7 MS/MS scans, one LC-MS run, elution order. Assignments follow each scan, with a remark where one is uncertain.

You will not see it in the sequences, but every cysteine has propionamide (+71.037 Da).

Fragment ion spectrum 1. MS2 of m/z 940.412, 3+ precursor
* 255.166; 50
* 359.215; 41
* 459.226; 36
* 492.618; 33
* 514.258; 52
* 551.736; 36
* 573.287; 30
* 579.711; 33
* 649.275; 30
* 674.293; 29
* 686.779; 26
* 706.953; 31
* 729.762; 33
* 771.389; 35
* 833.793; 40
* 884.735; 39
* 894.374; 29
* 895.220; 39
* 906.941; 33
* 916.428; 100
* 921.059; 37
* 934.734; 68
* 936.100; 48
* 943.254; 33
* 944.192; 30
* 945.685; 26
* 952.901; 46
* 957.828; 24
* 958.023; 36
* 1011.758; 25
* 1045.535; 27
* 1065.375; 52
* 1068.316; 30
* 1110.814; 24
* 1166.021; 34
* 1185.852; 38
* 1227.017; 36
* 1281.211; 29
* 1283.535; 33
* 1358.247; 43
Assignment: RPDGEGCVDENECQTKPGICENGR (confidence 0.60); or something else (confidence 0.40)
Peak assignments:
ion	m/z
y5	649.275
y8 +PGI	916.428
y10^2+ +TK	573.287
y22^2+	1283.535
b12^2+	686.779
y9-17^2+	514.258
p-17^3+	934.734

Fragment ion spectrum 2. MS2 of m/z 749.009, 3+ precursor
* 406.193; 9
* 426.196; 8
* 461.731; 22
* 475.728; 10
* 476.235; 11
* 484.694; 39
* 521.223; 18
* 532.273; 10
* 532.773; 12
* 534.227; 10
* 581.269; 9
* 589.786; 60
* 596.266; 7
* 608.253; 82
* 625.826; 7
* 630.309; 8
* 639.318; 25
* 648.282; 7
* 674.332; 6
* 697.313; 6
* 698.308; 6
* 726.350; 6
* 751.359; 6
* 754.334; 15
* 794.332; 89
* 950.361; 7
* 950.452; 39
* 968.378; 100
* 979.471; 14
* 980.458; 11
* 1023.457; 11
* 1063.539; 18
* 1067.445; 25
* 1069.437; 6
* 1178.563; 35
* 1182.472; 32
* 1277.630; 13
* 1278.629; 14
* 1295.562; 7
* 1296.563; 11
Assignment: AQQMHTGPVLDVCWSDDGSK (confidence 0.99)
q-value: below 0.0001
Peak assignments:
ion	m/z
y4	406.193
y5 +D	521.223
y6 +S	608.253
y7 +W	794.332
y8 +C	968.378
y8^2+	484.694
y9 +V	1067.445
y9^2+	534.227
y10 +D	1182.472
y11 +L	1295.562
y11^2+	648.282
y18^2+	1023.457
b5	596.266
b6 +T	697.313
b7 +G	754.334
b8^2+ +P	426.196
b9 +V	950.452
b9^2+	475.728
b10 +L	1063.539
b10^2+	532.273
b11 +D	1178.563
b11^2+	589.786
b12 +V	1277.630
b12^2+	639.318
b13^2+ +C	726.350
y8-18	950.361
b11-17^2+	581.269
b12-18^2+	630.309
b10^2+ M+1	532.773
b12 M+1	1278.629

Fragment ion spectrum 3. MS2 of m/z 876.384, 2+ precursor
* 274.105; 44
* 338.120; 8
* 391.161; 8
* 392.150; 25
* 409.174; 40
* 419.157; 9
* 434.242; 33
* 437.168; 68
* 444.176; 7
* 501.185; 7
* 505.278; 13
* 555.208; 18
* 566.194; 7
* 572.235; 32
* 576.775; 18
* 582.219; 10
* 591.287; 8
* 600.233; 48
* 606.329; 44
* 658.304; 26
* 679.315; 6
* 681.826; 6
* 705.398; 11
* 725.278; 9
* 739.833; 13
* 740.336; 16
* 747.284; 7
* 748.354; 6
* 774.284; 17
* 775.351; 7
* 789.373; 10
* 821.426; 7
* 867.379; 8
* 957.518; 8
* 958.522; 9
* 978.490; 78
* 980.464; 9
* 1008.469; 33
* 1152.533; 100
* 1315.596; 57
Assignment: SDAYYCTGDVTAWTK (confidence 0.99)
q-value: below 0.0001
Peak assignments:
ion	m/z
y3 +WTK	434.242
y4 +A	505.278
y5 +T	606.329
y6 +V	705.398
y9 +TGD	978.490
y10 +C	1152.533
y10^2+	576.775
y11 +Y	1315.596
y11^2+	658.304
y12^2+ +Y	739.833
y13^2+ +A	775.351
b3 +SDA	274.105
b4 +Y	437.168
b5 +Y	600.233
b6 +C	774.284
b4-18	419.157
b5-18	582.219
a4	409.174
a5	572.235
p-18^2+	867.379
YC internal	338.120
YYC internal	501.185
y12^2+ M+1	740.336

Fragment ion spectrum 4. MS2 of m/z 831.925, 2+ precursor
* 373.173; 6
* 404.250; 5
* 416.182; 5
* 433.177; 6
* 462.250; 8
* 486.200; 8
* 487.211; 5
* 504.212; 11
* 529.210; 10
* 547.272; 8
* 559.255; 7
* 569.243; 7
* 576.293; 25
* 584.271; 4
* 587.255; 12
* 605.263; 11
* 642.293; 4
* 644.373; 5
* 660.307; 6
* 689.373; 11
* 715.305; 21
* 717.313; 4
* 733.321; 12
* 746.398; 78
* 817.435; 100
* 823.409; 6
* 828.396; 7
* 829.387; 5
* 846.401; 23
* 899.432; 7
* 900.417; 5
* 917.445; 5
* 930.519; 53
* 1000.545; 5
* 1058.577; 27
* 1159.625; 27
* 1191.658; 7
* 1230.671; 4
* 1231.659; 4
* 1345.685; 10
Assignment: SVMDATQIAGLNCLR (confidence 0.99)
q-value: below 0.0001
Peak assignments:
ion	m/z
y3 +CLR	462.250
y4 +N	576.293
y5 +L	689.373
y6 +G	746.398
y7 +A	817.435
y8 +I	930.519
y9 +Q	1058.577
y10 +T	1159.625
y11 +A	1230.671
y12 +D	1345.685
b4	433.177
b5 +A	504.212
b6 +T	605.263
b7 +Q	733.321
b8 +I	846.401
b9 +A	917.445
b5-18	486.200
b6-18	587.255
b7-18	715.305
b8-18	828.396
b9-18	899.432
b9-17	900.417
p-17^2+	823.409

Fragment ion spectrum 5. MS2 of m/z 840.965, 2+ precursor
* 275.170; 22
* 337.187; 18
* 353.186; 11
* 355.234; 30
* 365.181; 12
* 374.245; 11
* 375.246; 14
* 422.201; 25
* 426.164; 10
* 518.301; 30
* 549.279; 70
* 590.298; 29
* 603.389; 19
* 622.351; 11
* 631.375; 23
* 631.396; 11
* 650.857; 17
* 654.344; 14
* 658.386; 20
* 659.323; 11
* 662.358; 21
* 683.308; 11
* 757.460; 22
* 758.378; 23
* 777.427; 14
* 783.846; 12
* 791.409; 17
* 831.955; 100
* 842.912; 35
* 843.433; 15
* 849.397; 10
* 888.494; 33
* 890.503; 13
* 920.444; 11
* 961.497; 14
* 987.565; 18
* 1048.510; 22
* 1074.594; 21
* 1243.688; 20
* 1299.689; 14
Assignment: QPGVGPASVMVGNLVAGK (confidence 0.90)
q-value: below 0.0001
Peak assignments:
ion	m/z
y3 +AGK	275.170
y7	658.386
y8 +V	757.460
y9 +M	888.494
y10 +V	987.565
y11 +S	1074.594
b4-17	365.181
b5-17	422.201
b7-17	590.298
p-18^2+	831.955

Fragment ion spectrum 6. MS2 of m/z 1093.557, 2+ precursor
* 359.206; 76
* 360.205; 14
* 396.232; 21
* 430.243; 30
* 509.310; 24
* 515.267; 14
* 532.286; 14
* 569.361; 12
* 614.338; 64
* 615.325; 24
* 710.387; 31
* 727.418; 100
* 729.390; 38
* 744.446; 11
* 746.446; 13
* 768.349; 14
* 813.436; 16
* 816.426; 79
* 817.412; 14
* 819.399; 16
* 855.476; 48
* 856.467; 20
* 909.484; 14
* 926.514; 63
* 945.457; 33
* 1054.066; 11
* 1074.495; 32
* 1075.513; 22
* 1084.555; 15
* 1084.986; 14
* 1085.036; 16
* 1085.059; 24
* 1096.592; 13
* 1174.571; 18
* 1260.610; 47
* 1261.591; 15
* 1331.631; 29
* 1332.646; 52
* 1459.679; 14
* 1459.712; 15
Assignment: VNLCLLQASVEESPTTAPSR (confidence 0.99)
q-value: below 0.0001
Peak assignments:
ion	m/z
y3 +PSR	359.206
y4 +A	430.243
y7 +PTT	729.390
y8 +S	816.426
y9 +E	945.457
y10 +E	1074.495
y12 +SV	1260.610
y13 +A	1331.631
y14 +Q	1459.712
b5	614.338
b6 +L	727.418
b7 +Q	855.476
b8 +A	926.514
b6-17	710.387
b8-17	909.484
p-18^2+	1084.555
p-17^2+	1085.036
NLCL internal	515.267
p-18^2+ M+1	1085.059

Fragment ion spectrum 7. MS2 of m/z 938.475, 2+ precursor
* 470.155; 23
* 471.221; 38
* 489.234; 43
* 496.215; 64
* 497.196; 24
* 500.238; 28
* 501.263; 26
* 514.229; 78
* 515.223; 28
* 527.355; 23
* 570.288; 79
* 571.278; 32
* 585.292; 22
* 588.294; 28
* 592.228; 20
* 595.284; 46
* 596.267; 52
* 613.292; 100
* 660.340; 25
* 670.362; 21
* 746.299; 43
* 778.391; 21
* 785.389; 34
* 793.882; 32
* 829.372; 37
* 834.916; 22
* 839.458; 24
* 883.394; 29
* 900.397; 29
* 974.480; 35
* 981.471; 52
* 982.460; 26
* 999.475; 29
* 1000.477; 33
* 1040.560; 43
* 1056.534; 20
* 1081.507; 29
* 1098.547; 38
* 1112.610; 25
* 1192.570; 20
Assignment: EVGDVIALSDITSSGAADR (confidence 0.60); or something else (confidence 0.40)
Peak assignments:
ion	m/z
y5	489.234
y12	1192.570
b5	500.238
b10-18	981.471

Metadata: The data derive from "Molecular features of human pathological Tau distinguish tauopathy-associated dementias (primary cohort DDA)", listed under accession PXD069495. Sample origin: Homo sapiens. The sample: material: cerebral cortex; clinical group: Alzheimer disease; extract: sarkosyl-insoluble fraction. Digestion was done with trypsin. Instrument of acquisition: timsTOF Pro.